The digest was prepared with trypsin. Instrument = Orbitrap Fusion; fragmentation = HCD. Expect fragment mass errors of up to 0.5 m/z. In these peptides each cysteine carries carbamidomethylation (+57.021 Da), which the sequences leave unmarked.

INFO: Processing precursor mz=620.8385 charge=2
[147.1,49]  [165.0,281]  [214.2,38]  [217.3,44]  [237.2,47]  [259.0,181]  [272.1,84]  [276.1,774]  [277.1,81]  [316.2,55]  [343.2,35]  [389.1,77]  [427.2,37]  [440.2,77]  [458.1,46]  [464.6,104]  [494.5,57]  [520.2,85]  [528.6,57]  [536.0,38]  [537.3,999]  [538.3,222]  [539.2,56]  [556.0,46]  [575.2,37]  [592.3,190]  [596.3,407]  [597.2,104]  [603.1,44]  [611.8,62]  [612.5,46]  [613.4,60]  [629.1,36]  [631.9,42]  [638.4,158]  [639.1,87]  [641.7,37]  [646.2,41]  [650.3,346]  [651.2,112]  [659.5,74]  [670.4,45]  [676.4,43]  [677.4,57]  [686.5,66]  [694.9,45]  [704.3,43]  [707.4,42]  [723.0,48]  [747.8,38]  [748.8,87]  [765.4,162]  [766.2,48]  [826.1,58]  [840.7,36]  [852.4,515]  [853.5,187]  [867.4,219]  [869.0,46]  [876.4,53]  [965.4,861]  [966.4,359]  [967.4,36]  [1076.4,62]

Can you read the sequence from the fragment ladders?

Precursor m/z 620.8385, charge 2+, neutral mass 1239.662 Da.

With water plus a proton (19.018) as the starting point, the y ladder from the C-terminus reads:
y2 272.1: +253.1 = a mass that would fit P + R
y3 343.2: +71.1 = A
y4 440.2: +97.0 = P
y5 537.3: +97.1 = P
y6 650.3: +113.0 = L/I
y7 765.4: +115.1 = D
y8 852.4: +87.0 = S
y9 965.4: +113.0 = L/I
Step from the last y ion to MH+: 275.3 = a mass that would fit C(+57.02) + D, or F + K/Q, or K/Q + M(+15.99)

b ions in order from the N-terminus, measured from a proton (1.007):
b2 276.1: +275.1 = a mass that would fit C(+57.02) + D, or F + K/Q, or K/Q + M(+15.99)
b3 389.1: +113.0 = L/I
b? 704.3: +315.2 = a mass that would fit E + W

Partial sequence: (275.1 Da)LSDLPPA(253.1 Da). Mass does not tell L from I, so L stands for either.

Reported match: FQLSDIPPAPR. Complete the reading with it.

- FQ: calculated 275.127, observed 275.1
- PR: calculated 253.154, observed 253.1
The peptide's calculated mass is 1239.661 Da.

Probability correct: 0.99
Labelled peaks:
272.1 y2
343.2 y3
440.2 y4
537.3 y5
650.3 y6
765.4 y7
852.4 y8
965.4 y9
276.1 b2
389.1 b3
704.3 b6
520.2 y5-NH3
259.0 b2-NH3
611.8 precursor-H2O++
538.3 y5 isotope
651.2 y6 isotope
766.2 y7 isotope
853.5 y8 isotope
966.4 y9 isotope